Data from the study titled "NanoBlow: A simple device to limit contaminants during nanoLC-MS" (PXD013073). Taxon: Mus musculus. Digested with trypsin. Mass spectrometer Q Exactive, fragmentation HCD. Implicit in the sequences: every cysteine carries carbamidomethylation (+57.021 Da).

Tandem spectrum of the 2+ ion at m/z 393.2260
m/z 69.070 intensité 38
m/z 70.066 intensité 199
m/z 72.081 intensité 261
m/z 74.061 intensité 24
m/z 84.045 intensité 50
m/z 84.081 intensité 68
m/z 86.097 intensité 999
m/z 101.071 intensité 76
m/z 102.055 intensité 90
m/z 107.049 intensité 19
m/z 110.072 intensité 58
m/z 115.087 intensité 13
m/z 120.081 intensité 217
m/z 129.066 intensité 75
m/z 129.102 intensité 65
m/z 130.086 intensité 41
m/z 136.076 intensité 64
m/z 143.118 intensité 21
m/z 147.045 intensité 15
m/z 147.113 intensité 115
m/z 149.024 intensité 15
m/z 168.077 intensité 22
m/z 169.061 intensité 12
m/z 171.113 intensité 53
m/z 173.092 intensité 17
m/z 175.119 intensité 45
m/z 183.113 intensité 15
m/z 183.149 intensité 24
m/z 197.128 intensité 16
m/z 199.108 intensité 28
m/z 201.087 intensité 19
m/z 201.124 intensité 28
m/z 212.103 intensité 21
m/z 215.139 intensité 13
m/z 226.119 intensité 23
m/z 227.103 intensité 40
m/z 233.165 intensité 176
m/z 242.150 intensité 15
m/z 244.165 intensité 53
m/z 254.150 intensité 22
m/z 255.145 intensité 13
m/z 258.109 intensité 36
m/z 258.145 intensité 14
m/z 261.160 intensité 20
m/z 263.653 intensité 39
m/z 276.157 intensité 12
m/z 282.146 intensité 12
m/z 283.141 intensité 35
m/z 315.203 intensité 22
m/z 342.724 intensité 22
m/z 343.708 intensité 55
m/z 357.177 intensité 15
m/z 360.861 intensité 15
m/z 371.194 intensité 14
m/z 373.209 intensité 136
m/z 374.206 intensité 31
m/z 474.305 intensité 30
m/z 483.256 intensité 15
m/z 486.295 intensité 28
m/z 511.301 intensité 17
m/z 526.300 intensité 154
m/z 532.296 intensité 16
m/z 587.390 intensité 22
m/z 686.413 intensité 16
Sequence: EGILPEK
Estimated confidence: 70%
Runners-up: AVEIPEK, 25%
The evidence is split between these peptides.
Ions assigned for the leading candidate:
70.066,immonium P
84.045,immonium E-H2O
84.081,immonium K-NH3
86.097,immonium L/I
102.055,a_1
129.102,y_1-H2O
130.086,y_1-NH3
143.118,int(GI-CO)
147.113,y_1
169.061,b_2-H2O
171.113,int(GI)
199.108,int(PE-CO)
227.103,int(PE)
258.145,y_2-H2O
276.157,y_2
282.146,b_3-H2O
373.209,y_3
486.295,y_4